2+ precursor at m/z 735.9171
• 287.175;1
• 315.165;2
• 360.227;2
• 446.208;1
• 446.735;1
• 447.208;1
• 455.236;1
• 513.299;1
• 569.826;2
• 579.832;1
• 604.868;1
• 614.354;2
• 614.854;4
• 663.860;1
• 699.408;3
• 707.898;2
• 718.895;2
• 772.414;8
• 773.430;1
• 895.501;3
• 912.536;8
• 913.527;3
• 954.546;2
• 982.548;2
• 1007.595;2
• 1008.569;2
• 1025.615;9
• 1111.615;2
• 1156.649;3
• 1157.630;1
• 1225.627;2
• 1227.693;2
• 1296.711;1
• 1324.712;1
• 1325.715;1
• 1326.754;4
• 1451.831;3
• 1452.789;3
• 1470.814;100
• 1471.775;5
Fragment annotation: 315.165 -> b(4), 360.227 -> y(3), 446.208 -> b(5), 513.299 -> y(9)^2+, 569.826 -> y(10)-18^2+, 614.354 -> y(11)^2+, 614.854 -> y(11)^2+ isotope, 699.408 -> y(6), 772.414 -> b(8), 895.501 -> y(8)-17, 912.536 -> y(8), 982.548 -> b(10), 1007.595 -> y(9)-18, 1008.569 -> y(9)-17, 1025.615 -> y(9), 1111.615 -> b(11), 1156.649 -> y(10), 1225.627 -> b(12), 1227.693 -> y(11), 1296.711 -> a(13), 1324.712 -> b(13), 1325.715 -> b(13) isotope, 1326.754 -> y(12), 1470.814 -> precursor
Best hit: GSVAMLGRPIENVK 99%
Elemental formula: C63H111N19O19S
Calculated mass: 1469.8024 Da
Backbone bonds with an ion: 10 of 13
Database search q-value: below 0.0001
Source protein: Arsenate reductase (Glutaredoxin) (D1631_12675, A0A3M7TJ90)
Position in protein: 98-111
Neutral mass: 1469.820 Da

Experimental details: Material from Chryseobacterium nematophagum was analysed. Recorded for this sample: material: culture supernatant (secreted proteins); genotype: wild type; time: overnight culture; extract: TCA precipitation. Proteolysis was carried out with trypsin. Instrument of acquisition: timsTOF HT.